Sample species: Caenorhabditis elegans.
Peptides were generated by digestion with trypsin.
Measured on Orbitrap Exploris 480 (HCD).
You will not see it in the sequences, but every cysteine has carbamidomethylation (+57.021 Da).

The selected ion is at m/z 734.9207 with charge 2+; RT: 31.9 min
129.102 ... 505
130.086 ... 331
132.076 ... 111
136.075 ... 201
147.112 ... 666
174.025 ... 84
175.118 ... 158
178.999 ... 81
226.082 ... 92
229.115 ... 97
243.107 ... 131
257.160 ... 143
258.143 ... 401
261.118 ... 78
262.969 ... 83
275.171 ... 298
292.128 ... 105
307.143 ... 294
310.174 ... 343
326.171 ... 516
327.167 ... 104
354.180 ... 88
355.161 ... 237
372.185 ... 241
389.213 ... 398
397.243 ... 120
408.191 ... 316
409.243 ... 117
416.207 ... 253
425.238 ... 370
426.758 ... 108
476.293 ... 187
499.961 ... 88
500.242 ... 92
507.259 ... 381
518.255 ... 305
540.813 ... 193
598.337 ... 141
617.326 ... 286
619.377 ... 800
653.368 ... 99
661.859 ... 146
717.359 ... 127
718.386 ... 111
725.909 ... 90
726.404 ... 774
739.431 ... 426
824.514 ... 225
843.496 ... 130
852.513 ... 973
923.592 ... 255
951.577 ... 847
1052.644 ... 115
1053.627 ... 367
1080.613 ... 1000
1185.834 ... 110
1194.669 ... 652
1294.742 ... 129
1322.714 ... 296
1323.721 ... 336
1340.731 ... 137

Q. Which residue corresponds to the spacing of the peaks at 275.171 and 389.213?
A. Subtraction gives 114.042, which matches the residue mass of asparagine (N) (114.043).

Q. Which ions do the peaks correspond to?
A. 129.10 is y1-18 | 130.09 is y1-17 | 147.11 is y1 | 243.11 is int(NQ) | 257.16 is y2-18 | 258.14 is y2-17 | 275.17 is y2 | 372.19 is y3-17 | 389.21 is y3 | 416.21 is b3 | 426.76 is b7(2+) | 476.29 is b8(2+) | 500.24 is y4-18 | 518.26 is y4 | 540.81 is b9(2+) | 617.33 is y5 | 661.86 is b11(2+) | 725.91 is precursor-18(2+) | 726.40 is precursor-17(2+) | 739.43 is b6 | 824.51 is a7 | 843.50 is y7 | 852.51 is b7 | 951.58 is b8 | 1053.63 is y9 | 1080.61 is b9 | 1194.67 is b10 | 1322.71 is b11 | 1323.72 is b11 M+1

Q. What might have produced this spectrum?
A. VCRPLLIVENQK
Assignment confidence: 99%